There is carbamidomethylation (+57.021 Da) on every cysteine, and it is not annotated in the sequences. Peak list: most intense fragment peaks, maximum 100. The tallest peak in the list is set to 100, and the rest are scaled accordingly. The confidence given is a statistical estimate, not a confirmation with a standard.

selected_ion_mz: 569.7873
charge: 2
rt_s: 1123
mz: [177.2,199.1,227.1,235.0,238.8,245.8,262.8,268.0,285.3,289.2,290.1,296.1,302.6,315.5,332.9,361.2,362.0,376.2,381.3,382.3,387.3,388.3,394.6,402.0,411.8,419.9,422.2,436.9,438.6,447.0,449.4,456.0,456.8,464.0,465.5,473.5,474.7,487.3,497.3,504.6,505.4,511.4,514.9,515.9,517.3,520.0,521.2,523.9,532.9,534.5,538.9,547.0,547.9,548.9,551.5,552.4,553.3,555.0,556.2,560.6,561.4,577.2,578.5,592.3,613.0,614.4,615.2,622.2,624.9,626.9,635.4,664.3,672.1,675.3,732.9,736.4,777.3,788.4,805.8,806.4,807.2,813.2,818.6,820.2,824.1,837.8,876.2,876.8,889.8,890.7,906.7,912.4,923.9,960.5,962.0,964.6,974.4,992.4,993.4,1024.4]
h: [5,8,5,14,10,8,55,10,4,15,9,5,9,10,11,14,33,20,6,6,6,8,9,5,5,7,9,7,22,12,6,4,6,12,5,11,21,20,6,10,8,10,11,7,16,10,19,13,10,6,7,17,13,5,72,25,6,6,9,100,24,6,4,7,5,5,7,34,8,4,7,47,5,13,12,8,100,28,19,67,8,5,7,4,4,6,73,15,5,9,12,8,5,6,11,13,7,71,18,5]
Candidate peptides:
  VYVICQSGGR, high
Chemical formula: C48H79N15O15S; Calculated mass: 1137.5601 Da; Precursor error: -0.0 ppm; Bonds covered: 7 of 9; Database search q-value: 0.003; Protein: Rhodanese-related sulfurtransferase (C8U37_10399, A0A2T5IPG2); Location: 61-70
Annotation: 777.3 [y7], 560.6 [p-H2O^2+], 876.2 [y8], 664.3 [y6], 362.0 [b3], 376.2 [y4], 487.3 [y5-NH3], 289.2 [y3], 235.0 [a2], 964.6 [b9], 635.4 [b5]

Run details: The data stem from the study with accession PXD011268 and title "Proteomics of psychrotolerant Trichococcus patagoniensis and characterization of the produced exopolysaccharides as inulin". organism=Trichococcus patagoniensis. The study examines cold adaptation in the psychrotolerant bacterium Trichococcus patagoniensis, which grows best at 30 °C but can grow below 0 °C and produces exopolysaccharide in the cold. Proteomes of cells grown at 0 °C and 30 °C were compared in quadruplicate cultures. Each sample was split into 4 gel slices, and the exopolysaccharide was characterised. Protease for the digest: trypsin. Fragmentation was carried out by CID, with LTQ Orbitrap as the instrument. Low-resolution MS/MS; allow 0.5 m/z on fragment masses.